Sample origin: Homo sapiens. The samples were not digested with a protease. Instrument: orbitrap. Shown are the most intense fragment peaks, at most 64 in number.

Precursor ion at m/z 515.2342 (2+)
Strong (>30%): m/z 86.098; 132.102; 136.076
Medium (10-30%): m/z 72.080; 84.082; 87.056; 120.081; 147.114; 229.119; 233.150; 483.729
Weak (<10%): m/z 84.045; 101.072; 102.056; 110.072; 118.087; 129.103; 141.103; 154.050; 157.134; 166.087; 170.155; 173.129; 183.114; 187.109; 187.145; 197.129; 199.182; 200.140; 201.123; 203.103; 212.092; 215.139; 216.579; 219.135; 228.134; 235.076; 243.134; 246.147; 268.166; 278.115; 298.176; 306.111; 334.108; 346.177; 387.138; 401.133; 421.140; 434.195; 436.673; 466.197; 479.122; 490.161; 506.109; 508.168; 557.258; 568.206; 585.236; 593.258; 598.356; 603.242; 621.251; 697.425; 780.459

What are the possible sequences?
1) SM[Oxidation]ADSLYNI: confident, 99%

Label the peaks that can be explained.
L/I immonium 86.098, N immonium 87.056, y1 132.102, Y immonium 136.076, int. SL-CO 173.129, int. SL-H2O 183.114, int. SL 201.123, y2-H2O 228.134, y2-NH3 229.119, b2 235.076, y2 246.147, a3 278.115, b3 306.111, int. M[Oxidation]AD 334.108, b4 421.140, b5-H2O 490.161, b5 508.168, b6-CH4SO 557.258, a6 593.258, b6-H2O 603.242, b6 621.251

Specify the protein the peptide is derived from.
Calmodulin-regulated spectrin-associated protein 1 (CAMSAP1, Q5T5Y3), residues 278 to 286.

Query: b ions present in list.
b2, b3, b4, b5 and b6.

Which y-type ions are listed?
y1 and y2.